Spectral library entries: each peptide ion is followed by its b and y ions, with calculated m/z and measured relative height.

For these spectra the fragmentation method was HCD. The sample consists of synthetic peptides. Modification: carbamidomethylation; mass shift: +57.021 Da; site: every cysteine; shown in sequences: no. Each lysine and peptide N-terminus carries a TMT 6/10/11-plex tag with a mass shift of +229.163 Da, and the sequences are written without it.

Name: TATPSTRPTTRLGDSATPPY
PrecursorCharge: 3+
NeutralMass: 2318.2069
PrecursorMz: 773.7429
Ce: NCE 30
m_z: [279.134, 331.218, 376.187, 402.255, 472.772, 477.234, 503.303, 571.822, 635.304, 687.387, 842.963, 908.963, 921.997, 972.521, 995.005, 1375.685]
I: [0.19, 0.05, 1.00, 0.03, 0.36, 0.03, 0.07, 0.02, 0.04, 0.03, 0.18, 0.05, 0.03, 0.35, 0.08, 0.15]
ion: ["y2", "b1", "y3", "b2", "b7^2+", "y4", "b3", "b9^2+", "y6", "b5", "b14^2+", "y17^2+", "b16^2+", "b17^2+", "y19^2+", "y13"]

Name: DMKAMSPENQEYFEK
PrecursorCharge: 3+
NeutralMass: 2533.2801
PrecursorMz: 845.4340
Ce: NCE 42
m_z: [345.197, 376.276, 417.251, 452.770, 476.238, 505.318, 518.290, 561.806, 652.387, 674.854, 731.875, 815.450, 833.496, 904.533, 944.493, 1035.573, 1122.605]
I: [0.46, 1.00, 0.16, 0.34, 0.14, 0.43, 0.25, 0.36, 0.41, 0.17, 0.15, 0.37, 0.20, 0.18, 0.07, 0.13, 0.09]
ion: ["b1", "y1", "b3^2+", "b4^2+", "b2", "y2", "b5^2+", "b6^2+", "y3", "b8^2+", "b9^2+", "y4", "b3", "b4", "y5", "b5", "b6"]

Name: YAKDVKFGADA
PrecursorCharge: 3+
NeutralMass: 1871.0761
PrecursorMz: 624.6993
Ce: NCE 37
m_z: [205.082, 393.234, 411.268, 464.271, 468.781, 480.209, 518.316, 696.945, 704.914, 740.432, 798.990, 834.508, 837.467, 936.535, 1051.562]
I: [0.04, 0.22, 0.06, 0.10, 1.00, 0.04, 0.14, 0.06, 0.10, 0.24, 0.02, 0.04, 0.10, 0.33, 0.06]
ion: ["y2", "b1", "b3^2+", "b2", "b4^2+", "y5", "b5^2+", "b6^2+", "y9^2+", "y10^2+", "b8^2+", "b9^2+", "y6", "y7", "y8"]

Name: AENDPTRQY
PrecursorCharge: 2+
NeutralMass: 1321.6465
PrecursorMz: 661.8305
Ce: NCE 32
m_z: [301.207, 430.250, 466.241, 507.264, 544.293, 571.294, 659.320, 664.341, 857.420, 893.411, 1022.454]
I: [0.03, 0.04, 0.02, 0.06, 0.02, 0.02, 1.00, 0.87, 0.03, 0.03, 0.02]
ion: ["b1", "b2", "y3", "b7^2+", "b3", "b8^2+", "b4", "y5", "b6", "y7", "y8"]

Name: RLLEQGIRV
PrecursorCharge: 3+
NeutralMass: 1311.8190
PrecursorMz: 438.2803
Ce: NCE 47
m_z: [118.086, 193.639, 194.139, 250.181, 274.187, 306.723, 371.245, 386.271, 387.271, 435.274, 444.293, 463.785, 464.285, 499.355, 572.352, 612.439, 701.394, 741.482, 814.478, 869.541, 926.562, 927.562]
I: [0.09, 0.97, 0.15, 0.14, 0.25, 0.17, 1.00, 0.23, 0.14, 0.63, 0.43, 0.57, 0.30, 0.06, 0.32, 0.06, 0.17, 0.18, 0.08, 0.05, 0.07, 0.11]
ion: ["y1", "b1^2+", "y3^2+", "b2^2+", "y2", "b3^2+", "b4^2+", "b1", "y3", "b5^2+", "y4", "b6^2+", "y8^2+", "b2", "y5", "b3", "y6", "b4", "y7", "b5", "b6", "y8"]

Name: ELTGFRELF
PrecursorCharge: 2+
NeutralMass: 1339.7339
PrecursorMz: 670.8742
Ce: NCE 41
m_z: [166.086, 279.170, 359.213, 467.271, 472.297, 531.793, 564.314, 573.345, 588.335, 630.366, 711.382, 768.404, 777.434, 869.452, 982.536]
I: [0.23, 0.08, 0.66, 0.33, 0.39, 0.20, 0.08, 0.45, 0.08, 1.00, 0.06, 0.13, 0.46, 0.25, 0.45]
ion: ["y1", "y2", "b1", "b6^2+", "b2", "b7^2+", "y4", "b3", "b8^2+", "b4", "y5", "y6", "b5", "y7", "y8"]

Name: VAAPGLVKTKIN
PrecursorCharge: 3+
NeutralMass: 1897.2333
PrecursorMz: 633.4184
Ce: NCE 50
m_z: [133.061, 329.239, 400.276, 471.313, 568.366, 597.902, 603.403, 625.387, 648.426, 704.450, 714.471, 738.471, 837.540, 1061.708]
I: [0.01, 0.87, 1.00, 0.54, 0.03, 0.02, 0.07, 0.16, 0.02, 0.07, 0.02, 0.08, 0.04, 0.01]
ion: ["y1", "b1", "b2", "b3", "b4", "b8^2+", "y3", "b5", "b9^2+", "y4", "y9^2+", "b6", "b7", "y5"]

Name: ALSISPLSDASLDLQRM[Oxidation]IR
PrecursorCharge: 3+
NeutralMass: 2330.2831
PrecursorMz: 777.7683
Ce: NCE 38
m_z: [175.119, 288.203, 301.207, 414.291, 416.745, 435.238, 501.323, 574.316, 609.835, 614.407, 667.348, 701.440, 832.482, 859.449, 911.576, 949.033, 959.507, 1113.635, 1184.672, 1271.704, 1499.815, 1612.900, 1740.958]
I: [0.45, 0.11, 0.53, 0.39, 0.12, 0.02, 0.86, 0.03, 0.08, 0.56, 0.01, 1.00, 0.01, 0.02, 0.09, 0.05, 0.02, 0.18, 0.03, 0.03, 0.06, 0.02, 0.02]
ion: ["y1", "y2", "b1", "b2", "y6^2+", "y3", "b3", "y9^2+", "y10^2+", "b4", "y11^2+", "b5", "y6", "y15^2+", "b7", "b16^2+", "y17^2+", "b9", "b10", "b11", "b13", "b14", "b15"]

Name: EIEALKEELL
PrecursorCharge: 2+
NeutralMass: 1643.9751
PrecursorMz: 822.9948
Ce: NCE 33
m_z: [245.186, 359.213, 472.297, 571.863, 601.339, 636.384, 672.377, 700.906, 757.448, 785.461, 860.529, 973.613, 1044.650, 1173.693, 1286.777]
I: [0.02, 0.52, 0.22, 0.29, 0.29, 0.36, 0.17, 1.00, 0.92, 0.14, 0.13, 0.07, 0.11, 0.10, 0.09]
ion: ["y2", "b1", "b2", "b6^2+", "b3", "b7^2+", "b4", "b8^2+", "b9^2+", "b5", "y5", "y6", "y7", "y8", "y9"]